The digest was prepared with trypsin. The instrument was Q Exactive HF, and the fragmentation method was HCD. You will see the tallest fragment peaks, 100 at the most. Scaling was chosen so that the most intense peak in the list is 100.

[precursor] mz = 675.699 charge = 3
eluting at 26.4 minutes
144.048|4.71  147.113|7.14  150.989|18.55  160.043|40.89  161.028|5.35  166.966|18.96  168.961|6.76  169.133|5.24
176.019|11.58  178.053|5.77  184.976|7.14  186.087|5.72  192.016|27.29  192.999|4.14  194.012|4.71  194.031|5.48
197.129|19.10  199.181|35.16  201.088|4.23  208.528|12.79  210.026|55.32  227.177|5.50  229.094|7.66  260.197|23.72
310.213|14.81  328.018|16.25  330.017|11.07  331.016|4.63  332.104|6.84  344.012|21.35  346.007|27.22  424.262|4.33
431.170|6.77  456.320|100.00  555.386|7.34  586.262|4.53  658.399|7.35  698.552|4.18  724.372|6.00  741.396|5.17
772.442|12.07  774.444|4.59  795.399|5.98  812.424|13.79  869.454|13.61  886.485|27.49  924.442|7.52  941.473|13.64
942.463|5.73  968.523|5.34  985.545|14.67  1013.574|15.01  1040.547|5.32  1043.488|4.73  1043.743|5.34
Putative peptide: LIGNASANAEVVNNCVPVLK (confidence 99%)
Mods: none
Theoretical neutral mass: 2024.0725 Da
Cleavages seen: 12 of 19
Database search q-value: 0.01
Observed mass: 2024.075 Da
Residues whose order the peaks leave open: G3-N8, P17-V18
Peak labels:
m/z 147.113: y1
m/z 260.197: y2
m/z 456.320: y4
m/z 555.386: y5
m/z 658.399: y6
m/z 772.442: y7
m/z 886.485: y8
m/z 985.545: y9
m/z 227.177: b2
m/z 741.396: b8
m/z 812.424: b9
m/z 941.473: b10
m/z 1040.547: b11
m/z 869.454: y8-17
m/z 968.523: y9-17
m/z 724.372: b8-17
m/z 795.399: b9-17
m/z 924.442: b10-17
m/z 199.181: a2
m/z 169.133: internal VP-28
m/z 186.087: internal NA
m/z 197.129: internal VP
m/z 201.088: internal AE
m/z 229.094: internal NN
m/z 310.213: internal PVL
m/z 332.104: internal NNC
m/z 431.170: internal VNNC